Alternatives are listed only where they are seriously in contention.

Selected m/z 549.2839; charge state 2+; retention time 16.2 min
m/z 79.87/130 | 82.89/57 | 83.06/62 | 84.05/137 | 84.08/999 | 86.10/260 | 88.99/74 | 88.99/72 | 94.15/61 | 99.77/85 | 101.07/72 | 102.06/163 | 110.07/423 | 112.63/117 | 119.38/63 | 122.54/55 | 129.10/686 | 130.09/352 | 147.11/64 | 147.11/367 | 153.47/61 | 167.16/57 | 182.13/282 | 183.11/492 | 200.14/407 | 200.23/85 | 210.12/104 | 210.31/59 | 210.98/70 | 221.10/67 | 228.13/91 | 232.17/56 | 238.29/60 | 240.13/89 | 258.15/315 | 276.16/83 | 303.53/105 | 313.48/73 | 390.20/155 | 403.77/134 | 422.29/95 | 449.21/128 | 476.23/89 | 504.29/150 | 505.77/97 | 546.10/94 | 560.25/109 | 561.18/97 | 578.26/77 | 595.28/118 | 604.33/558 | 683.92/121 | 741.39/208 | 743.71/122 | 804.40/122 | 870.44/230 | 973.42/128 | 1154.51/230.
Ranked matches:
1. QVEHTLNEK (prob. 0.99)
Chemical formula: C46H76N14O17 | Backbone bonds with an ion: 7 of 8 | Neutral mass: 1096.553 Da | Residues whose order the peaks leave open: Q1-V2
Matched peaks: imm. E-H2O at 84.05; imm. K-NH3 at 84.08; imm. L/I at 86.10; a1 at 101.07; imm. E at 102.06; imm. H at 110.07; y1-H2O at 129.10; y1-NH3 at 130.09; y1 at 147.11; a2 at 200.14; b2-H2O at 210.12; b2 at 228.13; y2-H2O at 258.15; y2 at 276.16; y3 at 390.20; b8 2+ at 476.23; b5-NH3 at 578.26; b5 at 595.28; y5 at 604.33; y6 at 741.39; b7-H2O at 804.40; y7 at 870.44

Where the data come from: organism=Schistosoma mansoni. Recorded for this sample: material: esophageal fragment; time: adult, 45 days after mouse infection. The peptides come from proteins digested with trypsin.